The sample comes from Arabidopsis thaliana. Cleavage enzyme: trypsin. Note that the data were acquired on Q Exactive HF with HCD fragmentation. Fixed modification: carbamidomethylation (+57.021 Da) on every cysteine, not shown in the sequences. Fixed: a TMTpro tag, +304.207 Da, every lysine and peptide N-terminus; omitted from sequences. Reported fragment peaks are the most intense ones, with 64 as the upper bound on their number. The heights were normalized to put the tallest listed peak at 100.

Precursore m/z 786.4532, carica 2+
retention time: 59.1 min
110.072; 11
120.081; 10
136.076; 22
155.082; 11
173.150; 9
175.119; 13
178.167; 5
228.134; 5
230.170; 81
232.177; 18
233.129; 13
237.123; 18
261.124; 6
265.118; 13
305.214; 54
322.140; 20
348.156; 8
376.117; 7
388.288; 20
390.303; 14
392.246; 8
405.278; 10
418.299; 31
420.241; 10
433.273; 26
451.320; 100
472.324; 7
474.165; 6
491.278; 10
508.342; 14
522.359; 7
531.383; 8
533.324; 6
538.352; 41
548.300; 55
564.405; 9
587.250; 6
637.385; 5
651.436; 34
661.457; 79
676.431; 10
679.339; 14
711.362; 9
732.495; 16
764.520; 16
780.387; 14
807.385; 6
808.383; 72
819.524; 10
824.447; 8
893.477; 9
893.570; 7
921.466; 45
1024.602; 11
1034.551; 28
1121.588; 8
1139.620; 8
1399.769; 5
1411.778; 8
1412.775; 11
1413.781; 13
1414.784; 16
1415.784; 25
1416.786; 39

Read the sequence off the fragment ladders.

The precursor is at m/z 786.4532, its charge is 2+, and its neutral mass is 1570.892 Da.

y series (read from the C-terminus; start 19.018, water plus a proton):
y1 451.320: +432.302 = K(+304.21)
y2 538.352: +87.032 = S
y3 651.436: +113.084 = L/I
y4 764.520: +113.084 = L/I
y5 893.570: +129.050 = E
y6 1024.602: +131.032 = M
y7 1139.620: +115.018 = D
What remains between the final y ion and the whole peptide (MH+)? 432.28 = Q with the terminal +304.21

b fragments, read from the N-terminus, starting with one proton (1.007):
b1 433.273: +432.266 = Q with the terminal +304.21
b2 548.300: +115.027 = D
b3 679.339: +131.039 = M
b4 808.383: +129.044 = E
b5 921.466: +113.083 = L/I
b6 1034.551: +113.085 = L/I
b7 1121.588: +87.037 = S
Whole peptide (MH+, less water) minus the last b ion: 432.30 = K(+304.21)

Answer: the peptide is QDMEILSK, with calculated mass 1570.889 Da. Telling L from I takes more than these masses.

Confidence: near certain
Explained peaks: 451.320 = y1 | 808.383 = b4 | 548.300 = b2 | 305.214 = cleaved tag | 921.466 = b5 | 538.352 = y2 | 651.436 = y3 | 1034.551 = b6 | 433.273 = b1 | 764.520 = y4 | 679.339 = b3 | 780.387 = a4 | 1024.602 = y6 | 405.278 = a1 | 893.477 = a5 | 1139.620 = y7 | 1121.588 = b7 | 376.117 = internal-DME | 893.570 = y5